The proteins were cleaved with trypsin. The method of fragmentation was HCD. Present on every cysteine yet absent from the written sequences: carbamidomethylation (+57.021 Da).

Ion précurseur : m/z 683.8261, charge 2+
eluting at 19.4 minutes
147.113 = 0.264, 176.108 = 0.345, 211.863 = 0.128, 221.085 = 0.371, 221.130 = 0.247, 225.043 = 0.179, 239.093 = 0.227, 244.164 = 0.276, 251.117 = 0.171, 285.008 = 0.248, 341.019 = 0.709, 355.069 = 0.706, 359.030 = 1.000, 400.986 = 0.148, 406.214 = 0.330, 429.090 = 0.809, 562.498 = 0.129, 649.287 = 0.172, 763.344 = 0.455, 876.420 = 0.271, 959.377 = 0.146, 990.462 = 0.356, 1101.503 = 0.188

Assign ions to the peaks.
y1 +K 147.113 | y3 +MQ 406.214 | y5 +NE 649.287 | y6 +N 763.344 | y7 +L 876.420 | y8 +N 990.462 | y9-NH3 1101.503 | a2 221.130

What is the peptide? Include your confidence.
FTQNLNNEMQK (99%)

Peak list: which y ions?
y1, y3, y5, y6, y7 and y8.

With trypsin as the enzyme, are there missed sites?
No, none.

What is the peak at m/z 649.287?
Identity of m/z 649.287: y5 - the last 5 residues (NEMQK), charge 1+.

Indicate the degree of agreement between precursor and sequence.
The computed m/z is 683.8246; the error is therefore +2.2 ppm.